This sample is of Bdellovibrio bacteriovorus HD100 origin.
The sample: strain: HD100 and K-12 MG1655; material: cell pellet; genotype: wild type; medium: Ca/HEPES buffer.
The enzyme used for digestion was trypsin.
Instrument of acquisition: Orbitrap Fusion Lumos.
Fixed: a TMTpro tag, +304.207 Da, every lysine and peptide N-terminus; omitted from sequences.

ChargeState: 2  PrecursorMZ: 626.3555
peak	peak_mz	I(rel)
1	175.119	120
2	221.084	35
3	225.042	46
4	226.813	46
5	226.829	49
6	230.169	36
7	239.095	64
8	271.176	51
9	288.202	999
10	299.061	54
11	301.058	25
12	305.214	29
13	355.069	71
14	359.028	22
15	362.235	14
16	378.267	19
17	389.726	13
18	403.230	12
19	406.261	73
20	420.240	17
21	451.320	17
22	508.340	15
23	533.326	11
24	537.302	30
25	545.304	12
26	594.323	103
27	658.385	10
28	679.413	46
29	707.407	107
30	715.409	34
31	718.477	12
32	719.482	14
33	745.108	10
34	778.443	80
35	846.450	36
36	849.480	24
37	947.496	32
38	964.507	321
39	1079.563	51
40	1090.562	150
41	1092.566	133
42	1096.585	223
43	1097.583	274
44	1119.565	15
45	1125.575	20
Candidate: TMGIAADIR - 99%
Molecular formula: C47[13C]7H95N13[15N]2O16S
Monoisotopic mass: 1250.6977 Da
Error: -1.0 ppm
Explained intensity: 59%
Backbone bonds with an ion: 8 of 8
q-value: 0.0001
Taxon: Bdellovibrio bacteriovorus
Observed mass: 1250.696 Da
Order taken from the database: none
Fragment annotation: 175.119 y1, 288.202 y2, 403.230 y3, 545.304 y5, 658.385 y6, 715.409 y7, 846.450 y8, 406.261 b1, 537.302 b2, 594.323 b3, 707.407 b4, 778.443 b5, 849.480 b6, 964.507 b7, 271.176 y2-NH3, 378.267 a1, 679.413 a4, 305.214 tag ion